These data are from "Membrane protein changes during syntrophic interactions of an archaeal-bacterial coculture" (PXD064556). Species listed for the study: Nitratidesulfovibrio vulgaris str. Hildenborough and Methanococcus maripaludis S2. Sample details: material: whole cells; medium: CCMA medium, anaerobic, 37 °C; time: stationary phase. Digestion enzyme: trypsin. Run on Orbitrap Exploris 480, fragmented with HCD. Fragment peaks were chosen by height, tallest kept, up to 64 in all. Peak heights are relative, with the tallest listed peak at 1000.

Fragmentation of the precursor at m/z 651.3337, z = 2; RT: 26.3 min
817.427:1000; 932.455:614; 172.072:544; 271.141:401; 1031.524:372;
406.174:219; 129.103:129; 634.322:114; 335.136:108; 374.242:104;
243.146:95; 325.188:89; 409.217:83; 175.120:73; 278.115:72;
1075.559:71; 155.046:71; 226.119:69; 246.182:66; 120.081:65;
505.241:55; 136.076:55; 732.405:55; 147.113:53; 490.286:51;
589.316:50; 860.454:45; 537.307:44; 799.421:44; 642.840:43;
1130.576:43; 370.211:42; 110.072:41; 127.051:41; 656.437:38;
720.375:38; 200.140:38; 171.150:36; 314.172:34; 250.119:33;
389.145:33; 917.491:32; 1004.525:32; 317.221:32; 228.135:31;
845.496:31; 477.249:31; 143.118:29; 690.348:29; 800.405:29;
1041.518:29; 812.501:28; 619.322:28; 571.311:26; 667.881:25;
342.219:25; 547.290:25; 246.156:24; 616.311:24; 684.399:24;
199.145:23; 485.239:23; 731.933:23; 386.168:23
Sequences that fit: {"GNVVDPTEMIAR": "confident"}
Molecular formula: C54H92N16O19S; Protein: Leucine--tRNA ligase (leuS, Q72CT7); Protein positions: 587-598; Protein's organism: Nitratidesulfovibrio vulgaris; Observed mass: 1300.653 Da
Annotation: 175.120: y1, 246.156: y2, 490.286: y4, 619.322: y5, 720.375: y6, 817.427: y7, 409.217: y7^2+, 932.455: y8, 1031.524: y9, 172.072: b2, 271.141: b3, 370.211: b4, 485.239: b5, 799.421: y7-18, 800.405: y7-17, 155.046: b2-17, 243.146: a3, 171.150: internal VV-28, 199.145: internal VV, 314.172: internal VVD